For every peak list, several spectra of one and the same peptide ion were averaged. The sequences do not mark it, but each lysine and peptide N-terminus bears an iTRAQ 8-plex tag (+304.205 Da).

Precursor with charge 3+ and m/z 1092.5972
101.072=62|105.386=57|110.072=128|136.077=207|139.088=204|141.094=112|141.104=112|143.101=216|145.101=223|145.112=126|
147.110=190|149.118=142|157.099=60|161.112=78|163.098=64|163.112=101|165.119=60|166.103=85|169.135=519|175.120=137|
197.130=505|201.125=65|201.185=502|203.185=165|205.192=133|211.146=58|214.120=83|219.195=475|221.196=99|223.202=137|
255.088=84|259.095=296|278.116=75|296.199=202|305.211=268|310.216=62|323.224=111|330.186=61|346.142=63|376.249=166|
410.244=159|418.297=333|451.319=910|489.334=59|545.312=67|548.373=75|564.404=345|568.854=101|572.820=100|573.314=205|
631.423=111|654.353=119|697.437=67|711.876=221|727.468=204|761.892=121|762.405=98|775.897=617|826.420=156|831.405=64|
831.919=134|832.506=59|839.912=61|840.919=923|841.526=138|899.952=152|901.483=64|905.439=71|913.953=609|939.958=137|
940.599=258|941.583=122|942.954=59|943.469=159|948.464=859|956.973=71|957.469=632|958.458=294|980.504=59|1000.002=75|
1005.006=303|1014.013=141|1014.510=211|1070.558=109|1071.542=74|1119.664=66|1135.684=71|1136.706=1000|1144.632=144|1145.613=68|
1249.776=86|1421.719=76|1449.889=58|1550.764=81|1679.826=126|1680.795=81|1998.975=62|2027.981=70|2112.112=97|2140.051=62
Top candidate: LGRPTEGEYNEEFSLLPVVNYLK 99%
Calculated monoisotopic mass: 3274.7699 Da
Share of listed intensity explained: 58%
Bonds covered: 16 of 22
From protein: Phosphoglycerate kinase (pgk, P0A799)
Protein positions: 60-82
Residues the ladder does not order: G2-R3, P4-E8, P17-V18
Annotated peaks: y7 (1136.706); y1 (451.319); b14-H2O++ (948.464); b14++ (957.469); b11++ (775.897); b13++ (913.953); internal PV-CO (169.135); internal PV (197.130); y2 (564.404); b1 (418.297); b15-H2O++ (1005.006); internal EE (259.095); cleaved tag (305.211); y5 (940.599); b15++ isotope (1014.510); Imm-Y (136.077); internal PVVNY (573.314); y3 (727.468); internal PVV (296.199); internal PVVN (410.244); b8 (1144.632); b15++ (1014.013); y4 (841.526); b12-NH3++ (831.919); b12 (1679.826); b9++ (654.353); b3 (631.423); b16++ (1070.558); y7++ (568.854); b8++ (572.820); y8 (1249.776); internal VN (214.120); b11 (1550.764); b10 (1421.719); internal YN (278.116); b13-NH3++ (905.439); y7-NH3 (1119.664); internal SL (201.125); b12-H2O++ (831.405); internal LPV (310.216); internal LP (211.146); y10 (1449.889)

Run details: The sample material stems from Escherichia coli. The spectra were recorded with HCD fragmentation.